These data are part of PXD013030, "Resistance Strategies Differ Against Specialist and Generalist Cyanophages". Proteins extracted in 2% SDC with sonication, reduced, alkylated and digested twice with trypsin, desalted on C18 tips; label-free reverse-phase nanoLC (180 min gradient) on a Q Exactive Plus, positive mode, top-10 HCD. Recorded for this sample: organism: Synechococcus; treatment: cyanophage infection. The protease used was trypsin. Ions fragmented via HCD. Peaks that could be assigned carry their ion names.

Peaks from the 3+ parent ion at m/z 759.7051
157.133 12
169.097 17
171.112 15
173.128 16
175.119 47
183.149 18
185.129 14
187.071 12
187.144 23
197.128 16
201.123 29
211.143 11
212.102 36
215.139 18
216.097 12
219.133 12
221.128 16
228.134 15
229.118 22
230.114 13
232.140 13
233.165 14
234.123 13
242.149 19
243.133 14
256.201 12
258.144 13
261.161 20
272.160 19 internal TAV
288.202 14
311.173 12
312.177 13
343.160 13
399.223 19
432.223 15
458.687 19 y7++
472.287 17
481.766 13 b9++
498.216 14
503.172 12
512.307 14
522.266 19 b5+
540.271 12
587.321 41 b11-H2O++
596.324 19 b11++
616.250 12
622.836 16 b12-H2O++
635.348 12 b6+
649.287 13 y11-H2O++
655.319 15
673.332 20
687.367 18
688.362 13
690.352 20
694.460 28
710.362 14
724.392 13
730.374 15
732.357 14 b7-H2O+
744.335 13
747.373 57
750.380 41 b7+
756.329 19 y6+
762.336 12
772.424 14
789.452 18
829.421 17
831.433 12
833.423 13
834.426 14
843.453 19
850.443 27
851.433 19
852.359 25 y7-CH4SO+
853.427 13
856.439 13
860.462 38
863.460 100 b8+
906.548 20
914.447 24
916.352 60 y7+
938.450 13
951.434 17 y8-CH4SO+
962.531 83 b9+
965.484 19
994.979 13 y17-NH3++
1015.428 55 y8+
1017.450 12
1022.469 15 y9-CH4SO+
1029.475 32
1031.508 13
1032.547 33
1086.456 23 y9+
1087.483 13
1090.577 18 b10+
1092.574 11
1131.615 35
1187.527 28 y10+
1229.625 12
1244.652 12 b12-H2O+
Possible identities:
1. N[+0.9840]GVHIIDLVQTAVC[+57.0215]M[+15.9949]NNAYK: secure, 98%
PTMs: deamidation on N1, carbamidomethylation on C14 and oxidation on M15
Molecular formula: C97H157N27O32S2
Calculated monoisotopic mass: 2276.0929 Da
Backbone bonds with an ion: 10 of 19
Precursor neutral mass: 2276.093 Da
Stretches of unproven order: N1-I5, M15-K20